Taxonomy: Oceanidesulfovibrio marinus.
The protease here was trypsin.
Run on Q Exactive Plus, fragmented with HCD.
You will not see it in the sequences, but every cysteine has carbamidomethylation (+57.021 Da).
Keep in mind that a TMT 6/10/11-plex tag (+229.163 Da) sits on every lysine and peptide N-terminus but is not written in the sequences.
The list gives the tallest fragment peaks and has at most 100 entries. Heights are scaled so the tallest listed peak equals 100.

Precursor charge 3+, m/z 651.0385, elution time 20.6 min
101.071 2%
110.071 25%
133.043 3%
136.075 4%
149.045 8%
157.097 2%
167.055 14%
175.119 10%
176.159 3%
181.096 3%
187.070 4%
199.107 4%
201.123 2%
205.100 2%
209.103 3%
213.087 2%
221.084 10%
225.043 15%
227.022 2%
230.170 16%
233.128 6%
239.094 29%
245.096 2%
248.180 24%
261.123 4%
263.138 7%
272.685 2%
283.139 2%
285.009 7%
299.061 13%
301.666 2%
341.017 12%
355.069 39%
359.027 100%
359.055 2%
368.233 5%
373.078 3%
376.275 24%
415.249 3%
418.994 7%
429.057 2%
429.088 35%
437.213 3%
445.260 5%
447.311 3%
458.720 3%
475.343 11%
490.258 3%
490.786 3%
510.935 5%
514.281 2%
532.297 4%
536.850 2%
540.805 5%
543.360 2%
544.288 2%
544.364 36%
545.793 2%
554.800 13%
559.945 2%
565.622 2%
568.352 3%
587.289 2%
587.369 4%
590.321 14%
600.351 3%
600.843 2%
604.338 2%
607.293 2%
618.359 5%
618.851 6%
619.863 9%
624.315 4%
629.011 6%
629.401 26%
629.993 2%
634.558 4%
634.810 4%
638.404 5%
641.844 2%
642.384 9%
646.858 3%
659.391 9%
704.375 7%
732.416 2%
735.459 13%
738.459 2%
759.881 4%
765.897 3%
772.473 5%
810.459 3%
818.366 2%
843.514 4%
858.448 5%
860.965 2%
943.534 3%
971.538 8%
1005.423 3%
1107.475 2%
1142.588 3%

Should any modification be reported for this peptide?
No, none.

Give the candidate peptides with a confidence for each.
{"EVASQNIHAIDPAK": "confident, 99%"}

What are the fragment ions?
544.364 is y3, 110.071 is imm. H, 376.275 is y1, 230.170 is tag ion, 590.321 is b9^2, 554.800 is b8^2, 659.391 is y4, 971.538 is b7, 704.375 is b11^2, 858.448 is b6, 772.473 is y5, 843.514 is y6, 447.311 is y2, 646.858 is b10^2, 943.534 is a7, 437.213 is internal HAID, 490.786 is y7^2, 101.071 is imm. Q, 545.793 is b8-H2O^2, 272.685 is y3^2

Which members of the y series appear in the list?
y1, y2, y3, y4, y5, y6 and y7.

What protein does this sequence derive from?
4Fe-4S dicluster domain-containing protein (E8L03_10985, A0ABX6NFS2), residues 536 to 549; the same sequence is also encoded elsewhere (other genes: 1).

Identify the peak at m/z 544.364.
The peak at m/z 544.364 comes from y3, that is, the last 3 residues (PAK), charge 1+.

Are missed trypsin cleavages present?
Zero missed sites.